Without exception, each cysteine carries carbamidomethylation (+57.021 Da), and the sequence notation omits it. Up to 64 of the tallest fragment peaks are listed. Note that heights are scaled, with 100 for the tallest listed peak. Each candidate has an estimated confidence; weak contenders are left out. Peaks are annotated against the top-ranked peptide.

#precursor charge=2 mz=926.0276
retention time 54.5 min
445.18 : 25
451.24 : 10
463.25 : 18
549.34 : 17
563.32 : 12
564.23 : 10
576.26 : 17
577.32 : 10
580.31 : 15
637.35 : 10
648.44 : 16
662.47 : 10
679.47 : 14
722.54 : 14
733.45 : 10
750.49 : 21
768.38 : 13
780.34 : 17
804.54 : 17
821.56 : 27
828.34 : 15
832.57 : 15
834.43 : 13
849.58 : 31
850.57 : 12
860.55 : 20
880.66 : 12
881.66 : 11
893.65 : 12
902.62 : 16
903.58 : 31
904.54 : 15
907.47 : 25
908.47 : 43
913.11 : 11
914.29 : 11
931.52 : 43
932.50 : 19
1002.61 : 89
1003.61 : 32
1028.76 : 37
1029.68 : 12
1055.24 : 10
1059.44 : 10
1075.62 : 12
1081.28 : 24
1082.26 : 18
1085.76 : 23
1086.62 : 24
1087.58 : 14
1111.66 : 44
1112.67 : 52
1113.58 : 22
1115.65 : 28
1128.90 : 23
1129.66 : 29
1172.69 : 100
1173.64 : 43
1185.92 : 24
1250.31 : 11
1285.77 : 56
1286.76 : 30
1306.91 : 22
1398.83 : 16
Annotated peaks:
y5	648.44
y7	834.43
y8	931.52
y9	1002.61
y10	1115.65
y11	1172.69
y12	1285.77
y13	1398.83
b7	679.47
b9	849.58
b7-NH3	662.47
b9-NH3	832.57
b10-H2O	902.62
b10-NH3	903.58
a9	821.56
y4 or b6-NH3	549.34
b9 isotope	850.57
b10-NH3 isotope	904.54
y8 isotope	932.50
y9 isotope	1003.61
y11 isotope	1173.64
y12 isotope	1286.76
Possible sequences:
* VPANAILGLAPGEVFVQR: confident
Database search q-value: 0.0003
Observed mass: 1850.041 Da

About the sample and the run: Derived from Chlamydomonas reinhardtii. Sample details: run type: fraction series; material: whole cells; fraction: 50. Protein cleavage by trypsin. The technique used to fragment the peptides was CID. Fragment masses are of low resolution, good to about 0.5 m/z.